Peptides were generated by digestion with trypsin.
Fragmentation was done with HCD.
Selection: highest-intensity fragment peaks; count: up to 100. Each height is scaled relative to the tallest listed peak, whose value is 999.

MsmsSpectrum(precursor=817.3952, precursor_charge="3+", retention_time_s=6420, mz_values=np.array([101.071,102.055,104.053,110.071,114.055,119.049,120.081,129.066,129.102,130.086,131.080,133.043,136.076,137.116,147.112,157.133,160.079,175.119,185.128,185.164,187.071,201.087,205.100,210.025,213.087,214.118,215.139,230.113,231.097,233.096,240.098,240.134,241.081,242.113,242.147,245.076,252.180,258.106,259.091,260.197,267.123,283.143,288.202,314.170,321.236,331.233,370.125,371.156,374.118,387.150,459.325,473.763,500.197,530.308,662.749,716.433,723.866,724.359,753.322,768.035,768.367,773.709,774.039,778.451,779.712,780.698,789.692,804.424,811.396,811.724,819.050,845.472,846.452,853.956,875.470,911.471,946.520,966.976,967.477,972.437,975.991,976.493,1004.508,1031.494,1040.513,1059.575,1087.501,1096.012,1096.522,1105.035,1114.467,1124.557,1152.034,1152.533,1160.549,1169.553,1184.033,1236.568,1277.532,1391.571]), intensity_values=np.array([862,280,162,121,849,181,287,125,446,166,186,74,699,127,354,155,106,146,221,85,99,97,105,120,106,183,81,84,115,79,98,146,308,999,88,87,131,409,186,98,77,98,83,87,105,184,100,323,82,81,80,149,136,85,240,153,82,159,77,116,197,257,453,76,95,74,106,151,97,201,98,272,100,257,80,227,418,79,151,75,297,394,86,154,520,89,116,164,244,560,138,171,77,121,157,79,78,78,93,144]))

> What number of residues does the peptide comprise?
Length: 20 residues.

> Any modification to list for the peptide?
Yes, specifically acetylation on the N-terminus.

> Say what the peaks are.
mz,ion
147.11,y1
260.20,y2
331.23,y3
459.33,y4
716.43,y6
845.47,y7
946.52,y8
473.76,y8++
530.31,y9++
804.42,y13++
853.96,y14++
911.47,y15++
975.99,y16++
1040.51,y17++
1105.04,y18++
779.71,y19+++
114.06,b1
242.11,b2
371.16,b3
500.20,b4
1114.47,b9
1277.53,b10
1391.57,b11
1152.53,b19++
129.10,y1-H2O
130.09,y1-NH3
967.48,y16-NH3++
1096.52,y18-NH3++
1160.55,y19-NH3++
214.12,a2
811.40,parent-H2O+++
811.72,parent-NH3+++
157.13,int AI-CO
185.13,int AI
213.09,int TE-H2O
215.14,int LT
230.11,int QE-CO
231.10,int TE
240.10,int QE-H2O
241.08,int EE-H2O
245.08,int ED
258.11,int QE
259.09,int EE
374.12,int EED
387.15,int QEE
101.07,imm Q
102.06,imm E
136.08,imm Y
976.49,y16++ iso1

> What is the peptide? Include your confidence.
[Acetyl]-AQEEEDVRDYNLTEEQKAIK (99%)